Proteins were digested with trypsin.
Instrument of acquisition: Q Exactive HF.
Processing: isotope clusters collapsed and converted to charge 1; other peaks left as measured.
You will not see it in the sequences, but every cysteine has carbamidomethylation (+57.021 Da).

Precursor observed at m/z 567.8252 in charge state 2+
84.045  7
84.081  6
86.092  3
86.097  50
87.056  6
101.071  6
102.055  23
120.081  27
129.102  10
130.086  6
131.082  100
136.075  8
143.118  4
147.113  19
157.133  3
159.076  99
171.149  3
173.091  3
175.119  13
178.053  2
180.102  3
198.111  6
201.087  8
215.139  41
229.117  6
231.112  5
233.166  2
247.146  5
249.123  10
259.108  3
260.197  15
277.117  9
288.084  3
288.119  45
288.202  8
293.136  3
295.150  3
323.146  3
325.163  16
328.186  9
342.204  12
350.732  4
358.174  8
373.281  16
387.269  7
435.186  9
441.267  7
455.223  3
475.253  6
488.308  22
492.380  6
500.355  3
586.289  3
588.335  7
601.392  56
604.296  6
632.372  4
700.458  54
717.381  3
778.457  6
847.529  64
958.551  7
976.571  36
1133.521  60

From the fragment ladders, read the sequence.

Precursor m/z 567.8252 at 2+ works out to 1133.636 Da neutral mass.

The y series is read from the C-terminus and starts from water plus a proton (19.018):
y1 147.113: +128.095 = K
y2 260.197: +113.084 = L/I
y3 373.281: +113.084 = L/I
y4 488.308: +115.027 = D
y5 601.392: +113.084 = L/I
y6 700.458: +99.066 = V
y7 847.529: +147.071 = F
y8 976.571: +129.042 = perhaps E
MH+ minus the last y ion: 158.07 = tentatively A + S, or G + T, order unknown

For the b series, read from the N-terminus and start from a proton (1.007):
b2 159.076: +158.069 = tentatively A + S, or G + T, order unknown
b3 288.119: +129.043 = perhaps E
b4 435.186: +147.067 = F

Sequence with mass gaps: <gap 158.069><gap 129.043>FVLDLLK. Mass does not tell L from I, so L stands for either.

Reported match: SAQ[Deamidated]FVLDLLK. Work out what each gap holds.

The gap of 158.069 is SA, calculated 158.069.
The gap of 129.043 is Q[Deamidated], calculated 129.043.
Its calculated mass is 1133.633 Da, and the precursor gives 1133.636.

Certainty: 99%
Fragment ions: y1 (147.113); y2 (260.197); y3 (373.281); y4 (488.308); y5 (601.392); y6 (700.458); y6(2+) (350.732); y7 (847.529); y8 (976.571); b2 (159.076); b3 (288.119); b4 (435.186); y1-H2O (129.102); y1-NH3 (130.086); a2 (131.082); internal-AQ[Deamidated]-CO (173.091); internal-AQ[Deamidated] (201.087); internal-LD (229.117); internal-FV (247.146); internal-Q[Deamidated]F-CO (249.123); internal-Q[Deamidated]F (277.117); internal-VLD (328.186); internal-LDL (342.204); internal-VLDL (441.267); internal-FVLD (475.253); imm. K-NH3 (84.081); imm. L/I (86.097); imm. F (120.081)